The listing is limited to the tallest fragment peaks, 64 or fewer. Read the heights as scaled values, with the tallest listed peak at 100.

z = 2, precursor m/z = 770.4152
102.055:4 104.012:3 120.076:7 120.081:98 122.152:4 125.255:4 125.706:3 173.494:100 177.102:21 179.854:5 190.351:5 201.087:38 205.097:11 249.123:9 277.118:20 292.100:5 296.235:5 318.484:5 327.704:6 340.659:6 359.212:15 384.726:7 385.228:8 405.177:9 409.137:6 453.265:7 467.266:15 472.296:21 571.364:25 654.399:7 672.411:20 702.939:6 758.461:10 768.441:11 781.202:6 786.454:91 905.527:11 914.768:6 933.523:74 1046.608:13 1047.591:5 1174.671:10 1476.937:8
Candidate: [+229.1629]-EIVTNFLAGFEA, near certain
Mods: a TMT 6/10/11-plex tag on the N-terminus; Calculated monoisotopic mass: 1538.8183 Da; Explained intensity: 69%; Bond coverage: 8 of 11; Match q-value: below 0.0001
Matched peaks:
102.055 4 imm. E
104.012 3 unknown
120.076 7 unknown
120.081 98 imm. F
122.152 4 unknown
125.255 4 unknown
125.706 3 unknown
173.494 100 unknown
177.102 21 internal-GF-CO
179.854 5 unknown
190.351 5 unknown
201.087 38 y2-H2O
205.097 11 internal-GF
249.123 9 internal-FE-CO
277.118 20 internal-FE
292.100 5 unknown
296.235 5 unknown
318.484 5 unknown
327.704 6 unknown
340.659 6 unknown
359.212 15 b1
384.726 7 unknown
385.228 8 unknown
405.177 9 y4-H2O
409.137 6 unknown
453.265 7 unknown
467.266 15 unknown
472.296 21 b2
571.364 25 b3
654.399 7 b4-H2O
672.411 20 b4
702.939 6 unknown
758.461 10 a5
768.441 11 b5-H2O
781.202 6 unknown
786.454 91 b5
905.527 11 a6
914.768 6 unknown
933.523 74 b6
1046.608 13 b7
1047.591 5 unknown
1174.671 10 b9
1476.937 8 unknown

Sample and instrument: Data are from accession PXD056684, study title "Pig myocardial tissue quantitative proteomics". The sample material stems from Sus scrofa domesticus. Experimental condition: strain: Large White; material: myocardial tissue. The proteins were cleaved with trypsin. MS/MS on Orbitrap Fusion, fragmentation by HCD.